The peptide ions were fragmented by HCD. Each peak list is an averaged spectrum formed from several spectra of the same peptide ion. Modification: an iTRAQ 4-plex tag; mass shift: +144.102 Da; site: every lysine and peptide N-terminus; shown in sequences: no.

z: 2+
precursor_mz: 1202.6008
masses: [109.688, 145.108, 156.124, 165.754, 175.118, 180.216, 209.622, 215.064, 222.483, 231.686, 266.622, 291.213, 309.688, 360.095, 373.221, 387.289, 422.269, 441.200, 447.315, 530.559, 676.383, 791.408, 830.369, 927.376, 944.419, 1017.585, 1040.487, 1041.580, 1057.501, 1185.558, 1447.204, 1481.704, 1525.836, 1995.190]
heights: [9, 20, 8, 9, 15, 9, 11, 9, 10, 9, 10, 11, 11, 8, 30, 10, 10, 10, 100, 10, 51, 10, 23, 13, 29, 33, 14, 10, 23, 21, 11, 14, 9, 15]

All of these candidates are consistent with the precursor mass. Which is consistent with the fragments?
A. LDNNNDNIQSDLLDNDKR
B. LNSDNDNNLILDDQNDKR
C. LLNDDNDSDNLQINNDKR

A - LDNNNDNIQSDLLDNDKR.

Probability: 99%
What each peak is: {"175.118": "y1", "447.315": "y2", "676.383": "y4", "791.408": "y5", "1017.585": "y7", "373.221": "b2", "830.369": "b6", "944.419": "b7", "1057.501": "b8", "1185.558": "b9", "927.376": "b7-NH3", "1040.487": "b8-NH3", "145.108": "intact tag"}